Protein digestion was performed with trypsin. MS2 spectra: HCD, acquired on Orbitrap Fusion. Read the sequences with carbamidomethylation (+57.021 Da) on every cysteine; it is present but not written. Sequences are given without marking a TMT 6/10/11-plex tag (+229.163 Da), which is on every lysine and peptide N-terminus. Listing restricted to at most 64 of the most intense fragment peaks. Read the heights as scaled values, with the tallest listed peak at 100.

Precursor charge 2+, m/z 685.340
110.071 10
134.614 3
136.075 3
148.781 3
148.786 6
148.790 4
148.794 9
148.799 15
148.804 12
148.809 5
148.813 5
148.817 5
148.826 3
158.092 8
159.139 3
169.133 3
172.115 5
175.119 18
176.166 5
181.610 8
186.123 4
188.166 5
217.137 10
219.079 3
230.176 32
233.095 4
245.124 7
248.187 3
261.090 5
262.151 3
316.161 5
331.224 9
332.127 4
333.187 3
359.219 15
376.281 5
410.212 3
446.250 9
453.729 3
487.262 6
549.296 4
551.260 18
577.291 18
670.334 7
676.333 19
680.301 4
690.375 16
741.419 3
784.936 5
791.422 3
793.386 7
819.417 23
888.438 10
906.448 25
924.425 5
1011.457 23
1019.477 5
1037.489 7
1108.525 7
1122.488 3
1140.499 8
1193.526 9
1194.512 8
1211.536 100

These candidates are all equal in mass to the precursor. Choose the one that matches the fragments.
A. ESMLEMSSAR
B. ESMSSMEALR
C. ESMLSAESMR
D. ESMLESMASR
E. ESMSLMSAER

It is D, ESMLESMASR.

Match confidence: near certain
Fragment assignments:
158.092: y1-NH3
175.119: y1
219.079: internal SM
245.124: y2-NH3
262.151: y2
316.161: y3-NH3
331.224: a1
333.187: y3
359.219: b1
446.250: b2
549.296: a3
551.260: y5
577.291: b3
676.333: p-H2O++
680.301: y6
690.375: b4
791.422: a5
793.386: y7
819.417: b5
888.438: b6-H2O
906.448: b6
924.425: y8
1011.457: y9
1019.477: b7-H2O
1037.489: b7
1108.525: b8